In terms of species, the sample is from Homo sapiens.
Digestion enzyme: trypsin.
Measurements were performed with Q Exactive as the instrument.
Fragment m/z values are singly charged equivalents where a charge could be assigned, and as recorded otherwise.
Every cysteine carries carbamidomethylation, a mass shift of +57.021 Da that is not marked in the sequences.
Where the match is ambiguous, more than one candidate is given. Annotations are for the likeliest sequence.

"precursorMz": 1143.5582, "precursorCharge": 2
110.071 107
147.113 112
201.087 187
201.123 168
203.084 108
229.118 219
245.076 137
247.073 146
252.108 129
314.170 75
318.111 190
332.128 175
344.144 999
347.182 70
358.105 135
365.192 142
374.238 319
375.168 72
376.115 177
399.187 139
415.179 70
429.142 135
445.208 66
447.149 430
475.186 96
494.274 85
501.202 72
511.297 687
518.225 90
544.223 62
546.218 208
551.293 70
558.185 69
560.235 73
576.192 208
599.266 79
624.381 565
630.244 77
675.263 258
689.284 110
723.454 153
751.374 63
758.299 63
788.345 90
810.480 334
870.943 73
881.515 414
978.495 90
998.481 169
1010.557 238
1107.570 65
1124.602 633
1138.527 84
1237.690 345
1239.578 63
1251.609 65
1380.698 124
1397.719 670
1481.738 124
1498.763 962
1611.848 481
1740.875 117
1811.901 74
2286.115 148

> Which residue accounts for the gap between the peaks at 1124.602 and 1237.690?
They sit 113.088 apart, and that matches leucine or isoleucine (L/I) (residue mass 113.084).

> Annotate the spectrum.
344.144  b3
1498.763  y13
511.297  y4
1397.719  y12
1124.602  y10
624.381  y5
1611.848  y14
447.149  internal EDMA
881.515  y8
1237.690  y11
810.480  y7
374.238  y3
675.263  b6
1010.557  y9
229.118  b2
546.218  b5
318.111  internal DMA
201.087  internal AE
376.115  internal EDM
332.128  internal MAE
201.123  a2
723.454  y6
2286.115  p
247.073  internal DM
365.192  internal LHN
245.076  internal ED
358.105  internal EDM-H2O
252.108  internal HN
1481.738  y13-NH3
1380.698  y12-NH3
1740.875  y15
147.113  y1
203.084  internal MA
110.071  imm. H
475.186  b4
788.345  b7
518.225  a5
494.274  y4-NH3
314.170  internal AEL
870.943  y15++
375.168  internal LTC
445.208  internal MAEL
1107.570  y10-NH3

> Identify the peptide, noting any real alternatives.
VEDMAELTCLNEASVLHNLK - near certain

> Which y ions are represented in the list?
y1, y3, y4, y5, y6, y7, y8, y9, y10, y11, y12, y13, y14 and y15.

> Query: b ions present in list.
b2, b3, b4, b5, b6 and b7.

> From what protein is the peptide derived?
Myosin-10 (MYH10, P35580), residues 87 to 106 (not unique: other genes encoding it, 1).